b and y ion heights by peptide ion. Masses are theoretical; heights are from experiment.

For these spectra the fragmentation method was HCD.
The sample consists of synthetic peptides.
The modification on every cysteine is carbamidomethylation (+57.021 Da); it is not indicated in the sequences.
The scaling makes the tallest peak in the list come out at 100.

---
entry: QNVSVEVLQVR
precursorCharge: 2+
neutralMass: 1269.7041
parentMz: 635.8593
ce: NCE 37
m_z: [175.119,243.109,274.187,342.177,402.246,429.209,515.330,614.398,743.441,842.509,929.541,1028.610,1142.653]
RelativeIntensity: [20,34,8,11,13,1,26,42,78,39,100,35,7]
ann: ["y_1","b_2","y_2","b_3","y_3","b_4","y_4","y_5","y_6","y_7","y_8","y_9","y_10"]

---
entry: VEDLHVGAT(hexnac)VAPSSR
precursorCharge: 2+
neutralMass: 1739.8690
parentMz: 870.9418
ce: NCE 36
m_z: [175.119,229.118,344.145,446.236,457.229,517.273,594.288,616.341,693.357,750.378,821.415,920.468,991.505,1048.527,1147.595,1284.654]
RelativeIntensity: [19,18,72,44,11,33,100,18,55,10,10,6,4,93,49,16]
ann: ["y_1","b_2","b_3","y_4","b_4","y_5","b_5","y_6","b_6","b_7","b_8","y_7","y_8","y_9","y_10","y_11"]

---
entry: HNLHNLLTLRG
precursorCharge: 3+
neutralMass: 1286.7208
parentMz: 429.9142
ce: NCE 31
m_z: [232.140,251.630,252.109,308.651,345.224,365.193,421.735,446.272,462.275,502.252,559.356,575.838,616.295,672.440,729.379,786.483]
RelativeIntensity: [2,30,13,100,9,38,2,63,5,18,53,2,8,16,2,11]
ann: ["y_2","b_4(2+)","b_2","b_5(2+)","y_3","b_3","b_7(2+)","y_4","y_8(2+)","b_4","y_5","y_10(2+)","b_5","y_6","b_6","y_7"]

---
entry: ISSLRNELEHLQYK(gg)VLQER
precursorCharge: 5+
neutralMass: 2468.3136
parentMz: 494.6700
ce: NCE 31
m_z: [175.119,201.123,216.614,273.156,304.162,322.690,432.220,443.759,525.291,528.611,545.304,557.306,589.320,590.309,600.320,642.346,644.373,646.852,710.881,714.391,728.062,757.073,792.412,800.426,835.455,886.510,913.481,1049.574,1179.612]
RelativeIntensity: [11,9,1,6,14,2,58,2,4,1,100,4,5,21,2,3,54,3,1,4,3,2,2,10,2,3,2,1,3]
ann: ["y_1","b_2","y_3(2+)","y_4(2+)","y_2","y_5(2+)","y_3","y_6(2+)","y_7(2+)","b_13(3+)","y_4","y_12(3+)","y_8(2+)","b_10(2+)","y_13(3+)","b_15(3+)","y_5","b_11(2+)","b_12(2+)","y_10(2+)","y_16(3+)","y_17(3+)","b_13(2+)","b_7","y_12(2+)","y_6","b_14(2+)","y_7","b_10"]

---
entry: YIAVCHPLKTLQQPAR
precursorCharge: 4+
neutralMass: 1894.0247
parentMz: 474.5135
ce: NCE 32
m_z: [175.119,277.155,300.167,343.209,356.709,384.568,407.233,430.254,471.267,483.598,516.621,527.822,540.300,576.348,577.994,599.326,607.291,644.878,712.410,724.893,774.427,809.946,813.458,941.553,1054.637,1151.690]
RelativeIntensity: [28,20,2,52,2,2,2,9,41,30,15,7,100,78,15,63,4,28,20,43,17,20,26,11,4,22]
ann: ["y_1","b_2","y_5(2+)","y_3","y_6(2+)","y_10(3+)","y_7(2+)","y_11(3+)","y_4","y_12(3+)","y_13(3+)","y_9(2+)","y_14(3+)","y_10(2+)","y_15(3+)","y_5","b_5","y_11(2+)","y_6","y_12(2+)","y_13(2+)","y_14(2+)","y_7","y_8","y_9","y_10"]

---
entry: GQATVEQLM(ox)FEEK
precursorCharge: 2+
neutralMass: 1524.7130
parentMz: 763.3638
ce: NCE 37
m_z: [147.113,186.087,257.124,276.155,358.172,405.198,552.266,635.305,699.302,812.386,940.444,1069.487,1168.555,1269.603,1340.640]
RelativeIntensity: [20,100,28,16,12,12,31,31,20,14,5,22,4,4,4]
ann: ["y_1","b_2","b_3","y_2","b_4","y_3","y_4","y_10(2+)","y_5","y_6","y_7","y_8","y_9","y_10","y_11"]